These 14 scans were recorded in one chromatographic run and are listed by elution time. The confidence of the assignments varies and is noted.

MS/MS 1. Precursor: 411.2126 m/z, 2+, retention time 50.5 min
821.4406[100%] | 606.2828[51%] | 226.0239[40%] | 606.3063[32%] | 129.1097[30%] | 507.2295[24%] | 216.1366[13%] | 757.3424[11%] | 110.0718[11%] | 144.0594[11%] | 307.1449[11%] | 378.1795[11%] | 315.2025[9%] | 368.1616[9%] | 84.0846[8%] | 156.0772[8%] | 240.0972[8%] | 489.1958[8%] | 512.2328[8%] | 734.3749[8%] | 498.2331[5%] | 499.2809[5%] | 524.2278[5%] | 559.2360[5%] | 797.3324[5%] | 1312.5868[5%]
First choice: SKVEAC(+57.02)K
Certainty: 85%
Explained peaks: 606.28 (y5) | 507.23 (y4) | 216.14 (b2) | 307.14 (y2) | 378.18 (y3) | 315.20 (b3) | 734.37 (y6)

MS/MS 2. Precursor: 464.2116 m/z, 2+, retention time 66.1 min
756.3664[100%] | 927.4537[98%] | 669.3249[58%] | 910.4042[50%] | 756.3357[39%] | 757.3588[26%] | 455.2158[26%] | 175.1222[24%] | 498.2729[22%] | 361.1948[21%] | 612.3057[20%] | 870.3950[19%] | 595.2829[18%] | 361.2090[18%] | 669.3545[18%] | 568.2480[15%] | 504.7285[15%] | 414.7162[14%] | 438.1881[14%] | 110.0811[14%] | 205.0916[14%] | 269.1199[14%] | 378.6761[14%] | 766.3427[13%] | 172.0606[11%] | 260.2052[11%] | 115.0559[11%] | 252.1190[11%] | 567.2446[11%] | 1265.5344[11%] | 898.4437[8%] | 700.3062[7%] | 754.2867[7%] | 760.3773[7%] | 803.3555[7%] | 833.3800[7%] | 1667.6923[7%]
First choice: GNSGNHWR
Certainty: 95%
Explained peaks: 756.37 (y6) | 669.32 (y5) | 455.22 (precursor-H2O++) | 175.12 (y1) | 361.19 (y2) | 612.31 (y4) | 870.40 (y7) | 595.28 (y4-NH3) | 438.19 (int. NHW) | 378.68 (y6++)

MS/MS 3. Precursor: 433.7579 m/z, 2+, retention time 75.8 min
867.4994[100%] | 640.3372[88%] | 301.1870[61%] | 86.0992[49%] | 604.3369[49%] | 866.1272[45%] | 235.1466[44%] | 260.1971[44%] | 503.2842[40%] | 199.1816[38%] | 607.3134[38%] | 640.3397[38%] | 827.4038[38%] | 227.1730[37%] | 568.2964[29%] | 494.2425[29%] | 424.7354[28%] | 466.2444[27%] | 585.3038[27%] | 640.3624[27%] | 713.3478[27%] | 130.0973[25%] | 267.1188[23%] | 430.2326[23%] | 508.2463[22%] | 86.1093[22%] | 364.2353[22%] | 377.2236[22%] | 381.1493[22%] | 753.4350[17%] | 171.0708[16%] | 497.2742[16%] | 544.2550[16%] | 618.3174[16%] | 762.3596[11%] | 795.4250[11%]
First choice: IIHNEIK
Certainty: 25%
Explained peaks: 86.10 (immonium L/I) | 260.20 (y2) | 503.28 (y4) | 199.18 (a2) | 607.31 (b5) | 640.34 (y5) | 227.17 (b2) | 364.24 (b3) | 377.22 (y6++) | 381.15 (int. HNE) | 753.44 (y6)

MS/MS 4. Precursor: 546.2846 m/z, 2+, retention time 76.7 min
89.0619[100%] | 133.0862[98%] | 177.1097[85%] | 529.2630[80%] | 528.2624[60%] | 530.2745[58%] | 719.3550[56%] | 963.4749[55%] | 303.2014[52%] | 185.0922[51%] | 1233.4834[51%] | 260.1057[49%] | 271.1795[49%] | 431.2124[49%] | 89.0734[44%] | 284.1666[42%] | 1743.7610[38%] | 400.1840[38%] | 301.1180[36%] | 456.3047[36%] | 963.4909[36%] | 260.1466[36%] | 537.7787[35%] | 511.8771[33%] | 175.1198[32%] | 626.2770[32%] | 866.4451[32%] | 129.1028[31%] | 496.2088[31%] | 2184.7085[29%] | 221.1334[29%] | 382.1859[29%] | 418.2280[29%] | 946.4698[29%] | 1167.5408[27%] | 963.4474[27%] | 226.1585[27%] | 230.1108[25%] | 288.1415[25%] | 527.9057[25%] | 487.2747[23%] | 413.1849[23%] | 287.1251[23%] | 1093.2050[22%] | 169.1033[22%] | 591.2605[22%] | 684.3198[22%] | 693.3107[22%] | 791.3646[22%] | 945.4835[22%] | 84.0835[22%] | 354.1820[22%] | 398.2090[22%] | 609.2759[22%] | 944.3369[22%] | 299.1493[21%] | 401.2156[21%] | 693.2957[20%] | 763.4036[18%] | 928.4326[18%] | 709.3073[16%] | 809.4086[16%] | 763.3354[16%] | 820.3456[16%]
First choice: KPFSYANHK
Certainty: 90%
Explained peaks: 719.36 (y6) | 963.47 (y8) | 284.17 (y2) | 537.78 (precursor-NH3++) | 129.10 (y1-H2O) | 226.16 (b2) | 791.36 (b7-NH3) | 398.21 (y3) | 928.43 (b8-NH3)

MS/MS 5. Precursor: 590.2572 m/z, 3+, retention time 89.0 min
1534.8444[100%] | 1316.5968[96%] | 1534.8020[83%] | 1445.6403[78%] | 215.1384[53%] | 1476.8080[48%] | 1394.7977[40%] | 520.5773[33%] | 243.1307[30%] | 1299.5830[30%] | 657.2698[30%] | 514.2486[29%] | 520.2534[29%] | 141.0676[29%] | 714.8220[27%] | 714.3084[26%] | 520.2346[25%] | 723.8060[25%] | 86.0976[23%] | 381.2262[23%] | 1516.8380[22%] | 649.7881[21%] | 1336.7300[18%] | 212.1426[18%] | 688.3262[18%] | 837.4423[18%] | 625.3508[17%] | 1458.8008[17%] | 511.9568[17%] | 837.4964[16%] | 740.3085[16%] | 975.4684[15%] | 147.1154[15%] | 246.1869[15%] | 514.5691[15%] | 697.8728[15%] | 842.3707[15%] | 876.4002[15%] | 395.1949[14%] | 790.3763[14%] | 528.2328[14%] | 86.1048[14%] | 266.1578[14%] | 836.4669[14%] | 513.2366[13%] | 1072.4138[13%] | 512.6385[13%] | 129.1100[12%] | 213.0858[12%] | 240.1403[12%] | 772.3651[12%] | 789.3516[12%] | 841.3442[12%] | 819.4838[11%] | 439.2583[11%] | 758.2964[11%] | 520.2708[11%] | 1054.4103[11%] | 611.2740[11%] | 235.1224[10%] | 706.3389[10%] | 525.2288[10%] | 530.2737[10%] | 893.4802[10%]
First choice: none found

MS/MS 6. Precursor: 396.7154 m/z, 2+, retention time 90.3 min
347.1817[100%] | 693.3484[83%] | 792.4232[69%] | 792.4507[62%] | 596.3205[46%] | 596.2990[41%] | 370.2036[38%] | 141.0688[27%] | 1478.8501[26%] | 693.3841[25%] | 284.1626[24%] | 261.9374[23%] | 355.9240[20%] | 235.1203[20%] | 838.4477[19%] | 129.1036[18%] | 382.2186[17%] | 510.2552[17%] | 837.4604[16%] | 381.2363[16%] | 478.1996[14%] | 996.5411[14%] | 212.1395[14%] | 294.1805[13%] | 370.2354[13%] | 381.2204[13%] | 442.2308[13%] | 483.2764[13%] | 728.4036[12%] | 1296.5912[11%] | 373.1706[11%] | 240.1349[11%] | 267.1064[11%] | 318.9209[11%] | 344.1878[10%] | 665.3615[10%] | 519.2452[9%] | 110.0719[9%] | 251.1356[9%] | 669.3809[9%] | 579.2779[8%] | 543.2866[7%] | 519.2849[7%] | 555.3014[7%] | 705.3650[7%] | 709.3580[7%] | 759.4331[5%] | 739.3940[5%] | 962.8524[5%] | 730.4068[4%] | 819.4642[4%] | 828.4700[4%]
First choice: VPSQSFK
Certainty: 70%
Explained peaks: 347.18 (y6++) | 693.35 (y6) | 792.42 (precursor) | 596.30 (y5) | 284.16 (b3) | 129.10 (y1-H2O) | 294.18 (y2) | 381.22 (y3) | 579.28 (y5-NH3)

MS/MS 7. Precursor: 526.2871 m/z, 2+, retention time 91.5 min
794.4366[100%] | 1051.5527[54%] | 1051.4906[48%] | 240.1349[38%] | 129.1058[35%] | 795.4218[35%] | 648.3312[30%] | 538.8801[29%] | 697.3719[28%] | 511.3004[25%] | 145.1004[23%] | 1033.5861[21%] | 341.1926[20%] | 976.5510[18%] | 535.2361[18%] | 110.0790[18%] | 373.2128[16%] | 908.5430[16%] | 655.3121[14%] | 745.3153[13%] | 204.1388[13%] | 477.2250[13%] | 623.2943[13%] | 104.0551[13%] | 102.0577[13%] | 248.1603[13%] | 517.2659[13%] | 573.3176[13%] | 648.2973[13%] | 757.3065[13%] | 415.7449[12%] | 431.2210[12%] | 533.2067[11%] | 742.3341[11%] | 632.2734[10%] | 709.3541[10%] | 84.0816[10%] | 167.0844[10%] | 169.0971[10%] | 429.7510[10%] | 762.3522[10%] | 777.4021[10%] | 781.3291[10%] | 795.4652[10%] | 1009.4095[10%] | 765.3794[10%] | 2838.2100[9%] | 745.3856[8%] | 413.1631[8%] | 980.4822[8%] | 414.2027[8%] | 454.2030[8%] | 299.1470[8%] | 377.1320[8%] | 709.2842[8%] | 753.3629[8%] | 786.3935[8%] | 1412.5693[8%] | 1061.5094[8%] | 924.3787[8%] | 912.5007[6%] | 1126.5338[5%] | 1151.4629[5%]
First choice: no confident match

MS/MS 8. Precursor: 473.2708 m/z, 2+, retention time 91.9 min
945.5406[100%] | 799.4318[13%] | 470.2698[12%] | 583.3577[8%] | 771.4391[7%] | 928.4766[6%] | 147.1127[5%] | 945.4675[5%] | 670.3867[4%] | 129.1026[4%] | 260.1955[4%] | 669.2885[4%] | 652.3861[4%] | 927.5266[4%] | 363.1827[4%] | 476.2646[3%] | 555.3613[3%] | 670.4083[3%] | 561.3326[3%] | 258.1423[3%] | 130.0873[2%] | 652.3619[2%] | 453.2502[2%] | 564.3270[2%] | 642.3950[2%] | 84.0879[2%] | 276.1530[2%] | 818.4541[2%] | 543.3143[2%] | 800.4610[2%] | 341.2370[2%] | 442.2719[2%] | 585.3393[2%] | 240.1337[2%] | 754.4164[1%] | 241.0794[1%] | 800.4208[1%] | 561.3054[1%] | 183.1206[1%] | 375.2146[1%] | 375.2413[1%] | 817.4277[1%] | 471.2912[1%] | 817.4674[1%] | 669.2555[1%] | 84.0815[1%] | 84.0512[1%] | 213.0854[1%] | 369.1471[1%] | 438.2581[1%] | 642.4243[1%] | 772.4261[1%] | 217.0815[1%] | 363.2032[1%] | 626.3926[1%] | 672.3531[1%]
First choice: RAIEISEK
Certainty: 60%
Explained peaks: 799.43 (b7) | 470.27 (b4) | 583.36 (b5) | 771.44 (y7-H2O) | 147.11 (y1) | 670.39 (b6) | 129.10 (y1-H2O) | 652.39 (b6-H2O) | 363.18 (y3) | 476.26 (y4) | 555.36 (a5) | 258.14 (y2-H2O) | 130.09 (y1-NH3) | 453.25 (b4-NH3) | 642.40 (a6) | 276.15 (y2) | 84.08 (immonium K-NH3)

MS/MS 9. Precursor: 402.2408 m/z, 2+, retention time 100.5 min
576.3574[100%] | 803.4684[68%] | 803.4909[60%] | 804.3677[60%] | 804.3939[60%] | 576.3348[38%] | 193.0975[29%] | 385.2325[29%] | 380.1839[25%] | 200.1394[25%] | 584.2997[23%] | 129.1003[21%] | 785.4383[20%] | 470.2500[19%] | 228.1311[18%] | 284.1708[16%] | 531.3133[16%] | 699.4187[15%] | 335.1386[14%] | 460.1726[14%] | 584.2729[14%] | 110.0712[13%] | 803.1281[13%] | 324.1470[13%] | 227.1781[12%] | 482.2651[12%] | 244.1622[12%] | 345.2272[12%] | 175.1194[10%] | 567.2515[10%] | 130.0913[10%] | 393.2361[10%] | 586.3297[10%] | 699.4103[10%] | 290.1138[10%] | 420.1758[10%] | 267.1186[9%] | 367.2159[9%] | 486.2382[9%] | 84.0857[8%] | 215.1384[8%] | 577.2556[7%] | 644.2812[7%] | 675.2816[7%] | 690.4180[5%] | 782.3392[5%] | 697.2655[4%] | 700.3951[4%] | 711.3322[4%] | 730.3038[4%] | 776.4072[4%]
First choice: unassigned

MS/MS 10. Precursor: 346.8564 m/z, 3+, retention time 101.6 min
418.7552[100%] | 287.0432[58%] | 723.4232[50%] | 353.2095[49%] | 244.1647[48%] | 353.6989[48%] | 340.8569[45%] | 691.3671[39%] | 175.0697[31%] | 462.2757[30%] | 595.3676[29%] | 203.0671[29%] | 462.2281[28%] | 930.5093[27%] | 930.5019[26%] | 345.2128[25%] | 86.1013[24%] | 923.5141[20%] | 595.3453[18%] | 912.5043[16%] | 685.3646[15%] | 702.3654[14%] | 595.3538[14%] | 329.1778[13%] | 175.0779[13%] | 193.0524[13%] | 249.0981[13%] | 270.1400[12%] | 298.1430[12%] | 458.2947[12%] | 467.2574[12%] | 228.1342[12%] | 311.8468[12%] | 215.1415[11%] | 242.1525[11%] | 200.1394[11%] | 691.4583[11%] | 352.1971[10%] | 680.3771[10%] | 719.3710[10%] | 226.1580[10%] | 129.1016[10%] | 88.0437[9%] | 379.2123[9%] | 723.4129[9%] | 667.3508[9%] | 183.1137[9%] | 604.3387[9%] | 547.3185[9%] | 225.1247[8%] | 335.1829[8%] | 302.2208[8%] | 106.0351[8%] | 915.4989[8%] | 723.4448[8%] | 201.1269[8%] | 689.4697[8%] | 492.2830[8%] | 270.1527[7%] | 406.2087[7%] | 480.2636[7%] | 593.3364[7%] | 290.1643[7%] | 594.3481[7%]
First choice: DSIQHITPK
Certainty: 98%
Explained peaks: 418.76 (y7++) | 353.21 (y6-H2O++) | 244.16 (y2) | 353.70 (y6-NH3++) | 340.86 (precursor-H2O+++) | 175.07 (a2) | 462.28 (y8++) | 203.07 (b2) | 345.21 (y3) | 923.51 (y8) | 595.35 (y5) | 298.14 (b3-H2O) | 458.29 (y4) | 352.20 (int. HIT) | 129.10 (y1-H2O) | 723.41 (y6)

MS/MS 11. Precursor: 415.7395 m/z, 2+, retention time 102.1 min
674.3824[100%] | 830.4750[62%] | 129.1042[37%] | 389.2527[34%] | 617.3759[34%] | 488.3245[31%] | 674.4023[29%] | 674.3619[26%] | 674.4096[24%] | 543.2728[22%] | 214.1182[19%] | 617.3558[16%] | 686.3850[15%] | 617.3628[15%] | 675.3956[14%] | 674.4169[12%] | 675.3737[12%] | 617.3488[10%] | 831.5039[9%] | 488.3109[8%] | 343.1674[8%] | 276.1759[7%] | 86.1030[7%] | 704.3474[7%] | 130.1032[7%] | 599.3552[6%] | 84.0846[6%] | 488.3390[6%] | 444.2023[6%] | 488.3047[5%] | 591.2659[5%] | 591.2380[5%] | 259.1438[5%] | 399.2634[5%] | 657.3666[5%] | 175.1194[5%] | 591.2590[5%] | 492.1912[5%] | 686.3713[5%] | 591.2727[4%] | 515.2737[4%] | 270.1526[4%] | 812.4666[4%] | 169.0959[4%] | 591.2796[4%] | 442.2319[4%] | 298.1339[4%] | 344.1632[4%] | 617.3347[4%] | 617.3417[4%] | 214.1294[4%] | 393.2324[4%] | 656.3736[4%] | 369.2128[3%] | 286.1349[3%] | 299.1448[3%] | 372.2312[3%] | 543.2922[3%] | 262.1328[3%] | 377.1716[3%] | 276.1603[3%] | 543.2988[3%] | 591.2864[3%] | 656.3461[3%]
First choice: no reliable match

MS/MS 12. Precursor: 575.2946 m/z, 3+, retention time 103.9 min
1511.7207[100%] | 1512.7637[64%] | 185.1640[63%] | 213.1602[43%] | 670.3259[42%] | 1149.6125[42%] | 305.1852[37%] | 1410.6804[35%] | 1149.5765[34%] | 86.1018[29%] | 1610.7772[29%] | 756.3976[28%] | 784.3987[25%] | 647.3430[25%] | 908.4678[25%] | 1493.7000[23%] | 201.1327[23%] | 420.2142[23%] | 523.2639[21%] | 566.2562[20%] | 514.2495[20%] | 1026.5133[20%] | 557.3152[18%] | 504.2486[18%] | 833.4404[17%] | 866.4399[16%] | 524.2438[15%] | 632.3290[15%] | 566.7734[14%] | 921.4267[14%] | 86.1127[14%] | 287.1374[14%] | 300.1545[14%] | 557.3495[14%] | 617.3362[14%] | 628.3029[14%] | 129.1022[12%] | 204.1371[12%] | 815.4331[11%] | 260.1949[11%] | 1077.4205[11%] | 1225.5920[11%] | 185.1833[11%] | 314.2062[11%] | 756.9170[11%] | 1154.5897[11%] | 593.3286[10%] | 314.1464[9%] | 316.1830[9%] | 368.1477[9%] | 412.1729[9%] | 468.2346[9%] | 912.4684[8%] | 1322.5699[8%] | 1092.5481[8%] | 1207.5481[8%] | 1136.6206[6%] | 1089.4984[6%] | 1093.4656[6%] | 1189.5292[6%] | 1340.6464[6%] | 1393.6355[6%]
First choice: IVTANAQNQHNLDTGK
Certainty: 75%
Runners-up: IVATNAQNQHNLDTGK, probability 20%
Explained peaks, taking the likeliest candidate: 1511.72 (y14) | 185.16 (a2) | 213.16 (b2) | 670.33 (y12++) | 305.19 (y3) | 1410.68 (y13) | 1610.78 (y15) | 784.40 (y7) | 647.34 (y6) | 1493.70 (y14-H2O) | 420.21 (y4) | 1026.51 (y9) | 287.14 (int. TAN) | 129.10 (y1-H2O) | 204.14 (y2) | 1225.59 (y11) | 314.21 (b3) | 314.15 (int. NAQ) | 912.47 (y8) | 1393.64 (y13-NH3)

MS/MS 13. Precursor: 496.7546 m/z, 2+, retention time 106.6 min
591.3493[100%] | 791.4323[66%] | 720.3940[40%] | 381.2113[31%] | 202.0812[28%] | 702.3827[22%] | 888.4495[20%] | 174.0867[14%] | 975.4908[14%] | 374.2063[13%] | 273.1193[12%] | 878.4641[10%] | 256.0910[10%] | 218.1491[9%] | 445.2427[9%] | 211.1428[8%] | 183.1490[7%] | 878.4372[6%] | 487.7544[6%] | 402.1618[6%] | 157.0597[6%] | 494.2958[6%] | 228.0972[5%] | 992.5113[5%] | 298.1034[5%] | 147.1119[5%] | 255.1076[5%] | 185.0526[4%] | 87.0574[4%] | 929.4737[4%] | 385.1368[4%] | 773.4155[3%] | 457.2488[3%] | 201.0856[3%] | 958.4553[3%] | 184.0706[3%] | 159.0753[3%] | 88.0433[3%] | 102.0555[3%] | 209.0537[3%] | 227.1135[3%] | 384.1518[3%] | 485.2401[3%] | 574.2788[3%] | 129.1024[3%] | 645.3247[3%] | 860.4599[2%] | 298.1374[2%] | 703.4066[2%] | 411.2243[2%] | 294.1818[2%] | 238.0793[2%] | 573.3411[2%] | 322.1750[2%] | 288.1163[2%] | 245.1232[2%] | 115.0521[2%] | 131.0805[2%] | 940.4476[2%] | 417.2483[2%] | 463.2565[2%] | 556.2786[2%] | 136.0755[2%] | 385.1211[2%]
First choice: NSAEPIYAK
Certainty: 99%
Explained peaks: 591.35 (y5) | 791.43 (y7) | 720.39 (y6) | 381.21 (y3) | 202.08 (b2) | 702.38 (y6-H2O) | 174.09 (a2) | 374.21 (int. PIY) | 273.12 (b3) | 878.46 (y8) | 256.09 (b3-NH3) | 218.15 (y2) | 445.24 (int. PIYA) | 211.14 (int. PI) | 183.15 (int. PI-CO) | 487.75 (precursor-H2O++) | 402.16 (b4) | 494.30 (y4) | 147.11 (y1) | 255.11 (b3-H2O) | 185.05 (b2-NH3) | 385.14 (b4-NH3) | 773.42 (y7-H2O) | 201.09 (int. AE) | 184.07 (b2-H2O) | 159.08 (int. SA) | 102.06 (immonium E) | 384.15 (b4-H2O) | 129.10 (y1-H2O) | 860.46 (y8-H2O) | 298.14 (int. AEP) | 411.22 (int. AEPI) | 288.12 (int. SAE) | 245.12 (a3) | 131.08 (int. SA-CO) | 136.08 (immonium Y)

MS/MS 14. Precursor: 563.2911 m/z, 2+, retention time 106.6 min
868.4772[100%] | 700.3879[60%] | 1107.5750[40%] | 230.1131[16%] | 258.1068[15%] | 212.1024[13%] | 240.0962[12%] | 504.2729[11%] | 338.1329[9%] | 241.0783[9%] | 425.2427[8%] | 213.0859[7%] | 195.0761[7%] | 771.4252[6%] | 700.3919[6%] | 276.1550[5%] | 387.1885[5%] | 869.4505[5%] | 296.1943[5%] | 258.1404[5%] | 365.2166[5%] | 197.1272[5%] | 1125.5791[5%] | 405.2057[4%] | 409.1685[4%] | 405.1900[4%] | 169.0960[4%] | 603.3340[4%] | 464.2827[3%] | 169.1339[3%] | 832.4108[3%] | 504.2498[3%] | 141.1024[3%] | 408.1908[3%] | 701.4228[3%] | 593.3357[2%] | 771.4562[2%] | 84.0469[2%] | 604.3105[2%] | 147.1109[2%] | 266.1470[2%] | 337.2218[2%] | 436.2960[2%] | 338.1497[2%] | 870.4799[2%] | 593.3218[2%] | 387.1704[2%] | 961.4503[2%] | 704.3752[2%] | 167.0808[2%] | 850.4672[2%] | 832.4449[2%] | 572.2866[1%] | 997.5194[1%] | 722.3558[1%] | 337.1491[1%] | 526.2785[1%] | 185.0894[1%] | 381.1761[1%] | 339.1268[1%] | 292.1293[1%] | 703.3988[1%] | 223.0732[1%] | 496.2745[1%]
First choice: QEPAPVVEEK
Certainty: 90%
Explained peaks: 868.48 (y8) | 700.39 (y6) | 230.11 (a2) | 258.11 (b2) | 240.10 (b2-H2O) | 338.13 (b3-NH3) | 425.24 (int. PVVE) | 771.43 (y7) | 276.16 (y2) | 387.19 (y3-H2O) | 296.19 (int. PVV) | 365.22 (int. PAPV) | 197.13 (int. PV) | 1125.58 (precursor) | 409.17 (b4-NH3) | 169.10 (int. PA) | 603.33 (y5) | 169.13 (int. PV-CO) | 141.10 (int. PA-CO) | 408.19 (b4-H2O) | 604.31 (b6-H2O) | 147.11 (y1) | 850.47 (y8-H2O) | 997.52 (y9) | 337.15 (b3-H2O)

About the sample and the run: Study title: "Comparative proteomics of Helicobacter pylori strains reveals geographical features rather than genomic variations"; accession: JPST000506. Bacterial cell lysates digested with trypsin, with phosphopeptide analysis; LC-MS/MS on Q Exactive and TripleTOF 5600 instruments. The sample: organism: Helicobacter pylori. Digestion: trypsin.